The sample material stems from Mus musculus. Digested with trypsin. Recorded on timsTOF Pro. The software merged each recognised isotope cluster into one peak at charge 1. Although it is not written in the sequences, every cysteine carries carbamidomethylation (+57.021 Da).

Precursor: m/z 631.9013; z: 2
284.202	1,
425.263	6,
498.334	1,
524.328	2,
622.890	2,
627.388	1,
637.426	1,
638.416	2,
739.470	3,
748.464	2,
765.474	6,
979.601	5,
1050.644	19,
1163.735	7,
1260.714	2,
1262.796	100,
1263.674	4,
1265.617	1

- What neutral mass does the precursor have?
  Neutral mass: 1261.788 Da; formula: (m/z − 1.00728) × 2.

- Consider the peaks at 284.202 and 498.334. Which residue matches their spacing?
  The gap equals 214.132 and corresponds to lysine (K) with hydroxyisobutyrylation, which has a residue mass of 214.132.

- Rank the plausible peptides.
  VLAK[hydroxyisobutyryl]QLVHLR
Confidence in the match: 90%

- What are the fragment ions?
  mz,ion
284.202,b3
425.263,y3
498.334,b4
524.328,y4
622.890,parent-H2O++
637.426,y5
739.470,b6
765.474,y6
979.601,y7
1050.644,y8
1163.735,y9
1262.796,parent